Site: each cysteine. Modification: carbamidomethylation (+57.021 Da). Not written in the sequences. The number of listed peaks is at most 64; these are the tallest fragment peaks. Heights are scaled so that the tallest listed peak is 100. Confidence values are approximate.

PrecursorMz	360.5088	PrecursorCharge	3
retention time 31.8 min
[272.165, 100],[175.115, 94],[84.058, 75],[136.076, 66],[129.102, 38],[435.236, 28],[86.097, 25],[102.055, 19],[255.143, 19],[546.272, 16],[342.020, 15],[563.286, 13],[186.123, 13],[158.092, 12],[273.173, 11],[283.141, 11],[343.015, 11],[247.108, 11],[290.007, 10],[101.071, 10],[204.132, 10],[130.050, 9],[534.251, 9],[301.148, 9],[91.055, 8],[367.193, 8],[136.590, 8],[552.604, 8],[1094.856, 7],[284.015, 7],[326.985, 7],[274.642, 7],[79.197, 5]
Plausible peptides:
- GKDSEQYPR, 0.99
Mods: none | Formula: C45H70N14O17 | Calculated mass: 1078.5043 Da | Precursor mass error: +0.2 ppm | Explained intensity: 60% | Backbone bonds with an ion: 6 of 8 | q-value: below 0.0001 | Protein: Beta sliding clamp (dnaN, O06672)
Peak identities: imm(Q) = 101.071, imm(E) = 102.055, imm(Y) = 136.076, y2(2+) = 136.590, y1-17 = 158.092, y1 = 175.115, b2 = 186.123, y2-17 = 255.143, y2 = 272.165, b3-18 = 283.141, b3 = 301.148, y3 = 435.236, y4-17 = 546.272, y4 = 563.286

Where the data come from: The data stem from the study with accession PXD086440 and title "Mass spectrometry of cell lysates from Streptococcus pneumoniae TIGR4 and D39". Species in the dataset: Streptococcus pneumoniae TIGR4 and Streptococcus pneumoniae D39. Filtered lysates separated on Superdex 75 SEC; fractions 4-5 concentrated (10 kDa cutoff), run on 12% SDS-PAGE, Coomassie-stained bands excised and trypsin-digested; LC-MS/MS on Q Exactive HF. Protease for the digest: trypsin. Note that the instrument was Q Exactive HF.